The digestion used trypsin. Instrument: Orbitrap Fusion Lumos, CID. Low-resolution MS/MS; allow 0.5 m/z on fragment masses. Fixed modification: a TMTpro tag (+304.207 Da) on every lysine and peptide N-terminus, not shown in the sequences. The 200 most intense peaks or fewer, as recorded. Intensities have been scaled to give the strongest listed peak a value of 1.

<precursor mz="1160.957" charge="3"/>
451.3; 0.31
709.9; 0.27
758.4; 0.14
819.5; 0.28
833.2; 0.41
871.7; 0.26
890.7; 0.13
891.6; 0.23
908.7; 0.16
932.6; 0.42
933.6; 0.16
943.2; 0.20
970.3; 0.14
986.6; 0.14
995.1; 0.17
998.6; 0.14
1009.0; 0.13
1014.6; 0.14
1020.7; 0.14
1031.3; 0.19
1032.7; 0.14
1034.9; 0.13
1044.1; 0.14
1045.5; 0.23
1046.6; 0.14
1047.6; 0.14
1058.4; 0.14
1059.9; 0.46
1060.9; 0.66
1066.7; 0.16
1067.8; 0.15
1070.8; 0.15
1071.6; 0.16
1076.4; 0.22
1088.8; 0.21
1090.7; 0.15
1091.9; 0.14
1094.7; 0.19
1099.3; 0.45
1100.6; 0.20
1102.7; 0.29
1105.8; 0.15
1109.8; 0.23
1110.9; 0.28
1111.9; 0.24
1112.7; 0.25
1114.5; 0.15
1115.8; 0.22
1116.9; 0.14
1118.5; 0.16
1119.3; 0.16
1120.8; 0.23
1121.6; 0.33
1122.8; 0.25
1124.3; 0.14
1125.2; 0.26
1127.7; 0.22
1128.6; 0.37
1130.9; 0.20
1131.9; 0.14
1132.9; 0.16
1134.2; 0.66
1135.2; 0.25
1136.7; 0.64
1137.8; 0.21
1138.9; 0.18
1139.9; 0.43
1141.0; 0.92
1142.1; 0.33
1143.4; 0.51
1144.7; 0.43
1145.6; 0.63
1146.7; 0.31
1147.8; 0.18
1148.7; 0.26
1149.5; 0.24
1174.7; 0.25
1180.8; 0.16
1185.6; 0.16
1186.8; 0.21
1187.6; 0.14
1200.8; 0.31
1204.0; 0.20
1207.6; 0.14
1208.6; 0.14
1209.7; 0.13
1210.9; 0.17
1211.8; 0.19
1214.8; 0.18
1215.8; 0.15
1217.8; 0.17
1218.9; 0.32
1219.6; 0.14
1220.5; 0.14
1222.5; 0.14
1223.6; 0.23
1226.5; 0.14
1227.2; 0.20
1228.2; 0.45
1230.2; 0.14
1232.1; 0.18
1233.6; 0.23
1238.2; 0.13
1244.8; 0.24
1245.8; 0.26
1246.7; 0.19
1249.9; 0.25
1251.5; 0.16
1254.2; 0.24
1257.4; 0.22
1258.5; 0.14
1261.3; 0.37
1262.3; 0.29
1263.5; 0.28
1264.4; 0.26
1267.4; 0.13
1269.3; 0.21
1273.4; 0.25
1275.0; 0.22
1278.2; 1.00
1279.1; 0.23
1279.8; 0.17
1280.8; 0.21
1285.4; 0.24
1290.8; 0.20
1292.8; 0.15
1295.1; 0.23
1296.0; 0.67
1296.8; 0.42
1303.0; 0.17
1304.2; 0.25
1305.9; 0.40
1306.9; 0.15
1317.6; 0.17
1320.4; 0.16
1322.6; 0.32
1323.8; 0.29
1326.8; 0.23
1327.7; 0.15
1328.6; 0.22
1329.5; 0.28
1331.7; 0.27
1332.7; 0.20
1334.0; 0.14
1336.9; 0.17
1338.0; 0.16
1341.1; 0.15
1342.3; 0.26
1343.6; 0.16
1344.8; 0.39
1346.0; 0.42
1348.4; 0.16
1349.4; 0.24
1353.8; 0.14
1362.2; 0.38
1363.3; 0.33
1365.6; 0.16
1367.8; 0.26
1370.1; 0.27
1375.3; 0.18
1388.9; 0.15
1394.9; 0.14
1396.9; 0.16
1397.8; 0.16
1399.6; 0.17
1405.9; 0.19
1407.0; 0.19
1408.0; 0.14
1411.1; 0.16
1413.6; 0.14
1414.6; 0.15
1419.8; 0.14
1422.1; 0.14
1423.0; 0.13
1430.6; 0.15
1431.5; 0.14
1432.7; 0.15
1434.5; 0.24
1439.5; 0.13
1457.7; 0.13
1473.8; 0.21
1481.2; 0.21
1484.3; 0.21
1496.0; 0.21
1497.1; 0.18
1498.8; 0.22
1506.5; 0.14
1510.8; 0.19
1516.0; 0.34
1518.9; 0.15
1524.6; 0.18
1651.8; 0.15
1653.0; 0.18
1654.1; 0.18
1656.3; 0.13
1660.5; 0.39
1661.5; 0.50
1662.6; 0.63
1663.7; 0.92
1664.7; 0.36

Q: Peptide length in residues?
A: The peptide is 23 residues long.

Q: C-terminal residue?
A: Lysine, written K.

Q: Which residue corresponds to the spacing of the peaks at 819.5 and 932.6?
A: Gap of 113.1 observed, consistent with residue mass 113.1 for leucine or isoleucine (L/I).

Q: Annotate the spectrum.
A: y1 +K 451.3; y4 +SGY 758.4; y6 +DL 986.6; y9(2+) +MDK 833.2; y13(2+) 1059.9; y14(2+) +T 1110.9; y16(2+) +ES 1218.9; y18(2+) +II 1331.7; b5 819.5; b6 +I 932.6; b7 +I 1045.5; b8 +E 1174.7; b18(2+) 1305.9; b19(2+) +L 1362.2; b20(2+) +S 1405.9; b21(2+) +G 1434.5; b22(2+) +Y 1516.0; b6 13C 933.6; b7 13C 1046.6

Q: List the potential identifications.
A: SEVQAIIESTPELDMDKDLSGYK
Assignment confidence: 99%
Could also be: none